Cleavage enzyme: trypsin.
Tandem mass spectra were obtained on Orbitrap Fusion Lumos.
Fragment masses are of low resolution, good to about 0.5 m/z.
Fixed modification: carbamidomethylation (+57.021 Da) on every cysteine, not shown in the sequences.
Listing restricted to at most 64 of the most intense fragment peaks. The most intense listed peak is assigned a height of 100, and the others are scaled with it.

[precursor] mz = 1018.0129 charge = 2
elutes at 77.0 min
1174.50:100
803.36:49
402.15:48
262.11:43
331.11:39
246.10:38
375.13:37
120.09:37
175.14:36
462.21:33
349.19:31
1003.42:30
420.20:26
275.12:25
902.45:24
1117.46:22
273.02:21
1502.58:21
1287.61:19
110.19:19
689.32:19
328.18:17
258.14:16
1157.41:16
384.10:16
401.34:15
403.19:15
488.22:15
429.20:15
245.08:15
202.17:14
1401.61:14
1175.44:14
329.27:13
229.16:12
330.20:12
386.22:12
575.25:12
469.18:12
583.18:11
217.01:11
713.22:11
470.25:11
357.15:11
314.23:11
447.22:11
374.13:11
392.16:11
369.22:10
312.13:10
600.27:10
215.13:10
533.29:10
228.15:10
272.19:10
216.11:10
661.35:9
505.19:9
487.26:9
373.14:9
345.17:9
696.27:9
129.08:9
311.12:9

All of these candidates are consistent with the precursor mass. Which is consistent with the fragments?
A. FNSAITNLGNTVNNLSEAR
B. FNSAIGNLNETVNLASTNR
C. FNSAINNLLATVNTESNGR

A; FNSAITNLGNTVNNLSEAR. For the b and y ions, the match counts are 18 for A, 8 for B and 6 for C.

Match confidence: very high, 99%
Peak annotations: 1174.50 -> y11; 803.36 -> y7; 402.15 -> b4-H2O; 262.11 -> b2; 331.11 -> b3-H2O; 246.10 -> y2; 375.13 -> y3; 175.14 -> y1; 462.21 -> y4; 349.19 -> b3; 1003.42 -> y9; 420.20 -> b4; 902.45 -> y8; 1117.46 -> y10; 1502.58 -> y14; 1287.61 -> y12; 689.32 -> y6; 245.08 -> b2-NH3; 1401.61 -> y13; 1175.44 -> y11 13C; 229.16 -> y2-NH3; 575.25 -> y5; 357.15 -> y3-H2O; 392.16 -> a4; 533.29 -> b5; 228.15 -> y2-H2O; 505.19 -> a5